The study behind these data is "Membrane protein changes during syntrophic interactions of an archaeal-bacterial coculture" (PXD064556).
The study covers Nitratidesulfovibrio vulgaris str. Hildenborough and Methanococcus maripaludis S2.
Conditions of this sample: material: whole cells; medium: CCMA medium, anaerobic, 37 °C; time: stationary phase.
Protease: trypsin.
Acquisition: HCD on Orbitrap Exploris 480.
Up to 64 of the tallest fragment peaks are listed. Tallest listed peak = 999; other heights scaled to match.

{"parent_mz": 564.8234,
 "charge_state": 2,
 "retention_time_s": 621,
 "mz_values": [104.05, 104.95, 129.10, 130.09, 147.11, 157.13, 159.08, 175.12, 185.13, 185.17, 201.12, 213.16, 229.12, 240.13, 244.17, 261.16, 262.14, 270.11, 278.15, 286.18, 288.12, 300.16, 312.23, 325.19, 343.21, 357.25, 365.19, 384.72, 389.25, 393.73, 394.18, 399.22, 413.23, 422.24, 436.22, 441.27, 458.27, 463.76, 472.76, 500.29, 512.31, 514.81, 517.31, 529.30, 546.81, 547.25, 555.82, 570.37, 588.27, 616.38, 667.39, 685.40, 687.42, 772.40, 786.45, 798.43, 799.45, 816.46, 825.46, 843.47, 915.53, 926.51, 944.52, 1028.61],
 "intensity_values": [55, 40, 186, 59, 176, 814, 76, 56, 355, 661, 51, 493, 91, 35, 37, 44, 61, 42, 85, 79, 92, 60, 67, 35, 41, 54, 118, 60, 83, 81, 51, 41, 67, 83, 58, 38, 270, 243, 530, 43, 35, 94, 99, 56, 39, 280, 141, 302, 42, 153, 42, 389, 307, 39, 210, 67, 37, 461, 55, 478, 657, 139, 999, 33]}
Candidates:
1. AITGTN[Deamidated]GRPLK	confident, 99%
Precursor error: +2.1 ppm
Cleavages seen: 8 of 10
Neutral mass: 1127.632 Da
Order not shown by the fragments: G7-R8, P9-L10
Marked peaks: y1-18 = 129.10, y1-17 = 130.09, y1 = 147.11, a2 = 157.13, TG internal = 159.08, b2 = 185.13, b3 = 286.18, b4-18 = 325.19, y6^2 = 343.21, y3 = 357.25, y7-18^2 = 384.72, y7^2 = 393.73, y8-18^2 = 413.23, y8^2 = 422.24, y9-18^2 = 463.76, y9^2 = 472.76, y10^2 = 529.30, precursor-18^2 = 555.82, y5 = 570.37, y6 = 685.40, b8 = 772.40, y7 = 786.45, y8-18 = 825.46, y8 = 843.47, y9-18 = 926.51, y9 = 944.52